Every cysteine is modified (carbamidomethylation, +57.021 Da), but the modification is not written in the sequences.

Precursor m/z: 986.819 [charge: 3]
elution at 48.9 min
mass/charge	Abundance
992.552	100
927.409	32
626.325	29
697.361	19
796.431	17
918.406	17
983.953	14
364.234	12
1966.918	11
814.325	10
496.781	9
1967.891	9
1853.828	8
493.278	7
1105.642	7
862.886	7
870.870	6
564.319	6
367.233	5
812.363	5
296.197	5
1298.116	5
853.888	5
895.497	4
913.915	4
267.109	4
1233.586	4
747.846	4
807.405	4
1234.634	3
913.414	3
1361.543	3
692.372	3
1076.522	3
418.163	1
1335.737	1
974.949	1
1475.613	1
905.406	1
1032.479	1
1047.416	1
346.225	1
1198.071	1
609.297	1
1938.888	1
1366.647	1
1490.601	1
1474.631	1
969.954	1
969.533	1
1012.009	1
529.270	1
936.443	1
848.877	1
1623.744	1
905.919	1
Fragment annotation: 529.270 is y4, 626.325 is y5 +P, 697.361 is y6 +A, 796.431 is y7 +V, 895.497 is y8 +V, 992.552 is y9 +P, 496.781 is y9++, 1105.642 is y10 +I, 1335.737 is y12 +TE, 1012.009 is y18++, 1076.522 is y19++ +E, 1198.071 is y21++ +QD, 1233.586 is y22++ +A, 1298.116 is y23++ +E, 1366.647 is y24++ +H, 364.234 is b3 +LLH, 493.278 is b4 +E, 564.319 is b5 +A, 692.372 is b6 +Q, 807.405 is b7 +D, 936.443 is b8 +E, 747.846 is b13++, 1623.744 is b14 +E, 812.363 is b14++, 862.886 is b15++ +T, 1853.828 is b16 +E, 927.409 is b16++, 1966.918 is b17 +I, 983.953 is b17++, 1032.479 is b18++ +P, 609.297 is y5-NH3, 346.225 is b3-H2O, 853.888 is b15-H2O++, 918.406 is b16-H2O++, 974.949 is b17-H2O++, 267.109 is internal HE, 296.197 is internal PVV, 367.233 is internal PVVA
Call: LLHEAQDEGRDTEETEIPVVAPPQER
P(correct): 0.99
Mods: none
Monoisotopic mass: 2957.4367 Da
Explained intensity: 87%
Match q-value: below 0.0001
Protein's organism: Myxococcus xanthus
Neutral mass: 2957.435 Da

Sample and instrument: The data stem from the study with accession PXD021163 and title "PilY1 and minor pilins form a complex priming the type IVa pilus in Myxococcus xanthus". Source organism: Myxococcus xanthus DK 1622. enzyme=trypsin. Data acquired on Q Exactive.